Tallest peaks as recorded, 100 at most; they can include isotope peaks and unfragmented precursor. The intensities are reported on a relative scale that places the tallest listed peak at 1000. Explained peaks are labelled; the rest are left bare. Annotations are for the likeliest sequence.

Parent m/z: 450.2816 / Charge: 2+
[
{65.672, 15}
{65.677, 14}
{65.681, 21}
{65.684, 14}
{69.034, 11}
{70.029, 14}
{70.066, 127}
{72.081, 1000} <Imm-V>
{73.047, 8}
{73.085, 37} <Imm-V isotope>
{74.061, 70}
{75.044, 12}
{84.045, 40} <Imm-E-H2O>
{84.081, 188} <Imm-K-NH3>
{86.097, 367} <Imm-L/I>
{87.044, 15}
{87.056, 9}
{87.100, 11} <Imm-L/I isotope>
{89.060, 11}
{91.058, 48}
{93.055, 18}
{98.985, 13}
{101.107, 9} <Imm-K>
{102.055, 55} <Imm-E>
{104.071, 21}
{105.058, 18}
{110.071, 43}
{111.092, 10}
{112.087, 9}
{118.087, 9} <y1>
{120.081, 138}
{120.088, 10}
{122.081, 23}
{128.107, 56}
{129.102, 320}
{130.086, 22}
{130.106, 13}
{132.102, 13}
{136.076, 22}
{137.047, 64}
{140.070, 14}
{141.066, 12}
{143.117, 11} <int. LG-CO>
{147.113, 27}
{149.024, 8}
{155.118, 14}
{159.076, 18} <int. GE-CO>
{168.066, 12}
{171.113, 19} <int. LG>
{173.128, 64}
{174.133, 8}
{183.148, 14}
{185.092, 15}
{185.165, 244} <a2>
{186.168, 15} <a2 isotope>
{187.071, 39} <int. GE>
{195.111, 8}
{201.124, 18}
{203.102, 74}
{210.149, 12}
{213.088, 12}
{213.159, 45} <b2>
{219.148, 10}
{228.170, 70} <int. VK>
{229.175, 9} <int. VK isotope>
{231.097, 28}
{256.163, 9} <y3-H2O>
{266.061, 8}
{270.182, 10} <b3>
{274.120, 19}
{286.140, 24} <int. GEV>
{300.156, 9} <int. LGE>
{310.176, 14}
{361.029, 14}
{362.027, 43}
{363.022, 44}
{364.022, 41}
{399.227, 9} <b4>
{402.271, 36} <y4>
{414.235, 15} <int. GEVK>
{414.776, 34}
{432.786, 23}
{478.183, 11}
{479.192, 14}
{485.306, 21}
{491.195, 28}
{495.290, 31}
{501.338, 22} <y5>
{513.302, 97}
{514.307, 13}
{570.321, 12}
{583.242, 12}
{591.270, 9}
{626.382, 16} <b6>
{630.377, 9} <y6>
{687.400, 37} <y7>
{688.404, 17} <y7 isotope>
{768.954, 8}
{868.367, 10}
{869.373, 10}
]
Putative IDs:
#1 VLGEVKVGV, probability 0.50
#2 something else, probability 0.50

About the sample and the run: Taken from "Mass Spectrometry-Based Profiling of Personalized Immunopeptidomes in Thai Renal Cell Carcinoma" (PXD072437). Organism: Homo sapiens. Sample details: material: kidney tumour tissue; clinical group: renal cell carcinoma; extract: HLA class I immunopeptides (W6/32 immunoprecipitation); fraction: 2. The samples were not digested with a protease. What were the spectra measured on? Q Exactive HF.